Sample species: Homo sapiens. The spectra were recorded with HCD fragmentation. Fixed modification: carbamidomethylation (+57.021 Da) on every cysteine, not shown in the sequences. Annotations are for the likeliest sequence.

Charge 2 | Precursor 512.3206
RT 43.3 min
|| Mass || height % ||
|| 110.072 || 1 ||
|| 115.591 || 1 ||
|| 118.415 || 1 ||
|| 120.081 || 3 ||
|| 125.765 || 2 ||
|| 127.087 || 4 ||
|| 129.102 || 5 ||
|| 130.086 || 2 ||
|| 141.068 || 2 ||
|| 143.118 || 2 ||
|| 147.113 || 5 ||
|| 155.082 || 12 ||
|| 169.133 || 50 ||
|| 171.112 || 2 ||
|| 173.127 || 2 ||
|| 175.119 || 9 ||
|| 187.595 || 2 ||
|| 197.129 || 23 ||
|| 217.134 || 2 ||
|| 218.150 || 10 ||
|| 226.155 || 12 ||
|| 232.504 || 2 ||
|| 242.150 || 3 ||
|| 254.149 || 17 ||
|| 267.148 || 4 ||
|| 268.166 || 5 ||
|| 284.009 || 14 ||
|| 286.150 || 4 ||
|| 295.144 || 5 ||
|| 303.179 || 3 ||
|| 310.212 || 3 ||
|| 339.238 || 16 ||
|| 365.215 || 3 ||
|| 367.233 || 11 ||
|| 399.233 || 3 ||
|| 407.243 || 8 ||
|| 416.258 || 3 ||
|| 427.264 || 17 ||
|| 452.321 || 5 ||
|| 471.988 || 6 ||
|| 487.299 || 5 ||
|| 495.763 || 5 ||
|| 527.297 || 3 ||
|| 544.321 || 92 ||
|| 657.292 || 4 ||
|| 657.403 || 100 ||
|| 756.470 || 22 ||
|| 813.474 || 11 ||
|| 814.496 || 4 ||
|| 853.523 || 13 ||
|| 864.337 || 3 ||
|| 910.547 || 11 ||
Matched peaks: 127.087 internal GP-CO | 143.118 a2 | 155.082 internal GP | 169.133 internal PV-CO | 171.112 b2 | 175.119 y1 | 197.129 internal PV | 242.150 internal LQ | 254.149 internal GPV | 268.166 b3 | 286.150 y2-NH3 | 303.179 y2 | 310.212 internal PVL | 339.238 a4 | 367.233 b4 | 399.233 y3-NH3 | 416.258 y3 | 427.264 y8^2+ | 487.299 y4 | 527.297 y5-NH3 | 544.321 y5 | 657.403 y6 | 756.470 y7 | 853.523 y8 | 910.547 y9
Leading candidate: LGPVLGALQR, 0.99
Elemental formula: C46H82N14O12
Precursor mass error: +2.9 ppm
Share of listed intensity explained: 78%
Backbone bonds with an ion: 9 of 9
Protein match: THAP domain-containing protein 8 (THAP8, Q8NA92)
Protein positions: 173-182
Species: Homo sapiens
Measured neutral mass: 1022.627 Da